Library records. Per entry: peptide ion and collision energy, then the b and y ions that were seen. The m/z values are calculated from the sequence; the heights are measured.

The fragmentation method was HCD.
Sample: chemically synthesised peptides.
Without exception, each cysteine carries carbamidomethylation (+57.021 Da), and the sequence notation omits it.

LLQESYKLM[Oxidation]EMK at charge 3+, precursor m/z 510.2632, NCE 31
	147.113  410 <y(1)>
	227.175  564 <b(2)>
	278.153  769 <y(2)>
	355.234  77 <b(3)>
	398.209  103 <y(6)^2>
	407.196  128 <y(3)>
	479.740  128 <y(7)^2>
	523.256  436 <y(8)^2>
	554.231  256 <y(4)>
	587.778  487 <y(9)^2>
	651.807  1000 <y(10)^2>
	667.315  487 <y(5)>
	691.838  77 <b(11)^2>
	708.349  949 <y(11)^2>
	795.410  308 <y(6)>
	958.474  154 <y(7)>
	1045.506  385 <y(8)>
	1174.548  231 <y(9)>

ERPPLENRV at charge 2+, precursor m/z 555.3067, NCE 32
	118.086  20 <y(1)>
	286.151  480 <b(2)>
	364.208  50 <y(6)^2>
	388.230  220 <y(3)>
	412.735  410 <y(7)^2>
	490.785  450 <y(8)^2>
	496.767  270 <b(8)^2>
	517.273  50 <y(4)>
	593.341  70 <b(5)>
	630.357  30 <y(5)>
	722.383  230 <b(6)>
	727.410  130 <y(6)>
	824.462  1000 <y(7)>
	836.426  40 <b(7)>

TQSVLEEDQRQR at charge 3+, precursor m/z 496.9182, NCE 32
	175.119  30 <y(1)>
	230.114  140 <b(2)>
	294.172  190 <y(4)^2>
	317.146  20 <b(3)>
	351.686  20 <y(5)^2>
	416.214  70 <b(4)>
	480.728  90 <y(7)^2>
	537.270  190 <y(8)^2>
	586.805  140 <y(9)^2>
	630.321  1000 <y(10)^2>
	694.350  50 <y(11)^2>

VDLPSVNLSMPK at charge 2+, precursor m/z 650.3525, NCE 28
	147.113  50 <y(1)>
	215.103  210 <b(2)>
	244.166  150 <y(2)>
	328.187  60 <b(3)>
	375.206  30 <y(3)>
	462.238  50 <y(4)>
	486.763  750 <y(9)^2>
	543.305  190 <y(10)^2>
	575.322  20 <y(5)>
	689.365  110 <y(6)>
	788.433  70 <y(7)>
	875.466  230 <y(8)>
	972.518  1000 <y(9)>
	1085.602  50 <y(10)>
	1200.629  50 <y(11)>

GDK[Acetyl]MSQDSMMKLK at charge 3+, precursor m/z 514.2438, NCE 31
	147.113  290 <y(1)>
	173.056  180 <b(2)>
	260.170  20 <y(4)^2>
	260.197  210 <y(2)>
	325.690  70 <y(5)^2>
	343.161  1000 <b(3)>
	369.206  170 <y(6)^2>
	388.292  210 <y(3)>
	426.720  100 <y(7)^2>
	474.202  150 <b(4)>
	490.749  100 <y(8)^2>
	519.332  520 <y(4)>
	534.265  790 <y(9)^2>
	561.234  90 <b(5)>
	599.785  570 <y(10)^2>
	650.373  370 <y(5)>
	684.838  290 <y(11)^2>
	737.405  440 <y(6)>
	804.319  20 <b(7)>
	852.432  680 <y(7)>
	980.490  100 <y(8)>
	1067.522  340 <y(9)>
	1198.563  30 <y(10)>

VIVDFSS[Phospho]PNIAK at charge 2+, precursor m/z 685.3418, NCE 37
	147.113  410 <y(1)>
	213.160  1000 <b(2)>
	218.150  180 <y(2)>
	331.234  80 <y(3)>
	542.330  870 <y(5)>
	1157.524  80 <y(10)>

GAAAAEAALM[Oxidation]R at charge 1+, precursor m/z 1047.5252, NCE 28
	175.119  936 <y(1)>
	200.103  32 <b(3)>
	271.140  97 <b(4)>
	322.154  75 <y(2)>
	342.177  161 <b(5)>
	435.238  54 <y(3)>
	471.220  258 <b(6)>
	506.276  65 <y(4)>
	542.257  559 <b(7)>
	577.313  882 <y(5)>
	613.294  1000 <b(8)>
	706.355  65 <y(6)>
	726.378  731 <b(9)>
	873.413  140 <b(10)>
	919.467  43 <y(9)>

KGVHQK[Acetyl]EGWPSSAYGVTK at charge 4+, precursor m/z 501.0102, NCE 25
	147.113  40 <y(1)>
	248.160  80 <y(2)>
	284.160  60 <y(5)^2>
	319.679  10 <y(6)^2>
	347.229  30 <y(3)>
	363.195  40 <y(7)^2>
	364.858  160 <b(9)^3>
	404.250  220 <y(4)>
	422.251  70 <b(4)>
	425.233  30 <b(7)^2>
	426.219  50 <b(11)^3>
	453.743  100 <b(8)^2>
	455.237  210 <y(9)^2>
	546.783  1000 <b(9)^2>
	567.314  360 <y(5)>
	595.309  40 <b(10)^2>
	618.976  10 <b(17)^3>
	638.351  210 <y(6)>
	638.825  70 <b(11)^2>
	682.341  40 <b(12)^2>
	717.860  60 <b(13)^2>
	725.383  480 <y(7)>
	812.415  180 <y(8)>
	849.458  10 <b(7)>
	906.479  60 <b(8)>
	909.468  60 <y(9)>
	1092.558  60 <b(9)>

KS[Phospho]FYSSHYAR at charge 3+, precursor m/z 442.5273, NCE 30
	175.119  200 <y(1)>
	246.156  230 <y(2)>
	273.643  340 <y(4)^2>
	296.101  30 <b(2)>
	317.159  110 <y(5)^2>
	360.675  160 <y(6)^2>
	409.219  1000 <y(3)>
	442.206  270 <y(7)^2>
	515.741  140 <y(8)^2>
	546.278  310 <y(4)>
	599.240  20 <y(9)^2>
	633.310  340 <y(5)>
	720.342  730 <y(6)>
	883.406  220 <y(7)>

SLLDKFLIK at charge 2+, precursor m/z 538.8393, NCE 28
	147.113  320 <y(1)>
	201.123  550 <b(2)>
	260.197  120 <y(2)>
	314.207  70 <b(3)>
	373.281  50 <y(3)>
	429.234  60 <b(4)>
	438.781  610 <y(7)^2>
	495.323  180 <y(8)^2>
	520.349  100 <y(4)>
	557.329  40 <b(5)>
	648.444  180 <y(5)>
	704.398  100 <b(6)>
	763.471  540 <y(6)>
	817.482  280 <b(7)>
	876.555  1000 <y(7)>
	930.566  180 <b(8)>
	989.639  10 <y(8)>

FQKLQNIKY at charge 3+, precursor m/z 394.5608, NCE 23
	182.081  328 <y(1)>
	276.134  190 <b(2)>
	310.176  224 <y(2)>
	323.190  17 <b(5)^2>
	380.211  34 <b(6)^2>
	389.727  17 <y(6)^2>
	404.229  17 <b(3)>
	423.260  103 <y(3)>
	436.753  34 <b(7)^2>
	453.774  1000 <y(7)^2>
	517.313  52 <b(4)>
	517.803  793 <y(8)^2>
	537.303  207 <y(4)>
	645.372  34 <b(5)>
	665.362  69 <y(5)>
	759.415  52 <b(6)>
	778.446  121 <y(6)>
	872.499  86 <b(7)>

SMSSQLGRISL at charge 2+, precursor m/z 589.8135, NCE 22
	132.102  170 <y(1)>
	219.080  570 <b(2)>
	219.134  700 <y(2)>
	306.112  260 <b(3)>
	332.218  180 <y(3)>
	393.144  50 <b(4)>
	393.745  40 <y(7)^2>
	424.208  270 <b(8)^2>
	437.261  40 <y(8)^2>
	480.777  490 <y(9)^2>
	488.319  140 <y(4)>
	521.202  170 <b(5)>
	524.266  880 <b(10)^2>
	545.341  1000 <y(5)>
	634.286  290 <b(6)>
	658.425  600 <y(6)>
	691.308  40 <b(7)>
	786.483  290 <y(7)>
	847.409  350 <b(8)>
	873.515  370 <y(8)>
	1047.525  140 <b(10)>

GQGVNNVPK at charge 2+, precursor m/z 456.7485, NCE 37
	147.113  150 <y(1)>
	186.087  320 <b(2)>
	243.109  100 <b(3)>
	244.166  1000 <y(2)>
	343.234  70 <y(3)>
	457.277  50 <y(4)>
	571.320  120 <y(5)>
	670.388  30 <y(6)>
	727.410  150 <y(7)>